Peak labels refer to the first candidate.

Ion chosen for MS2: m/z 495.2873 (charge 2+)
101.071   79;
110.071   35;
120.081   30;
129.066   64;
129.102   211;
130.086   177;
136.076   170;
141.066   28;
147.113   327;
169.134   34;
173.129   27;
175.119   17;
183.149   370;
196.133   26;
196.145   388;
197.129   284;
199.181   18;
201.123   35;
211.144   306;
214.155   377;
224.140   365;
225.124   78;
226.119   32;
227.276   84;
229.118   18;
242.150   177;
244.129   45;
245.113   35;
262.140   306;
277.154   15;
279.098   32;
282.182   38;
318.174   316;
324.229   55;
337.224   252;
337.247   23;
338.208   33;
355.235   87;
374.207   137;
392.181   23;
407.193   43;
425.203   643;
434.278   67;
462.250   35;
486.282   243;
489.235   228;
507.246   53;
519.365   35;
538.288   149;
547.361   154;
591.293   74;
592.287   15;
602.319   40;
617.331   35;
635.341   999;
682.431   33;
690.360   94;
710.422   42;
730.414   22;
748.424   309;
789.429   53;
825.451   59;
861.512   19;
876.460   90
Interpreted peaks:
  147.113 y1
  262.140 y2
  425.203 y3
  538.288 y4
  635.341 y5
  318.174 y5++
  748.424 y6
  861.512 y7
  242.150 b2
  355.235 b3
  129.102 y1-H2O
  130.086 y1-NH3
  244.129 y2-H2O
  245.113 y2-NH3
  407.193 y3-H2O
  617.331 y5-H2O
  730.414 y6-H2O
  224.140 b2-H2O
  225.124 b2-NH3
  337.224 b3-H2O
  338.208 b3-NH3
  434.278 b4-H2O
  547.361 b5-H2O
  710.422 b6-H2O
  825.451 b7-H2O
  101.071 a1
  214.155 a2
  486.282 precursor-H2O++
  183.149 internal LP-CO
  211.144 internal LP
  277.154 internal IY
  279.098 internal YD
  324.229 internal LLP
  374.207 internal PIY
  392.181 internal IYD
  489.235 internal PIYD
  136.076 imm(Y)
First choice: QLLPIYDK (0.99)
Share of listed intensity explained: 80% | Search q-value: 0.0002 | Stretches of unproven order: none

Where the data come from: The peptides come from proteins digested with trypsin. Tandem mass spectra were obtained by HCD.